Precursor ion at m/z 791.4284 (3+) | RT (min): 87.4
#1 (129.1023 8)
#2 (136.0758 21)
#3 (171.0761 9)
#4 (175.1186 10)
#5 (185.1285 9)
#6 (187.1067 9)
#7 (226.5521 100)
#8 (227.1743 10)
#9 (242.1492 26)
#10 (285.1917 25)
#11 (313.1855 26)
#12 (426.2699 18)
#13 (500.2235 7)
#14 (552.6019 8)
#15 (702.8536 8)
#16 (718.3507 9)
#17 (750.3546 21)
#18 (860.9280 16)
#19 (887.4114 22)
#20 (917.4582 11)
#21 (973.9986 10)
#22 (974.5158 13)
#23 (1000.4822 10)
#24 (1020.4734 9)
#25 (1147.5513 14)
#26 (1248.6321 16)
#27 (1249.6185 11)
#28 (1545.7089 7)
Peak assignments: {"175.12": "y1 +R", "750.35": "y7", "887.41": "y8 +H", "1000.48": "y9 +L", "1147.55": "y10 +F", "1248.63": "y11 +T", "702.85": "y13 2+ +GV", "860.93": "y16 2+ +TSQ", "917.46": "y17 2+ +L", "974.00": "y18 2+ +L", "185.13": "b2 +LA", "242.15": "b3 +G", "313.19": "b4 +A", "426.27": "b5 +I", "285.19": "a4", "227.17": "int IL"}
Putative IDs: {"LAGAILLTSQGVTFLHGGQDFAR": "99%"}
Modified residues: none; Molecular formula: C107H170N30O31; Matched intensity: 55%; Cleavages seen: 13 of 22; Protein match: pullulanase (pulA, A0ABX5QSC7); Position in protein: 690-712; Organism: Fervidobacterium changbaicum

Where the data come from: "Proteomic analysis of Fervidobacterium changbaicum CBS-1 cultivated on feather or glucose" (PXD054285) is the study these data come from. Sampled organism(s): Fervidobacterium changbaicum. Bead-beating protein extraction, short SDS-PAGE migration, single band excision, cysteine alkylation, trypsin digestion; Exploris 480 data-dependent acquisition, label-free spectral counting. Conditions of this sample: strain: CBS-1; genome: CP026721. Digest: trypsin. Data were collected on Orbitrap Exploris 480.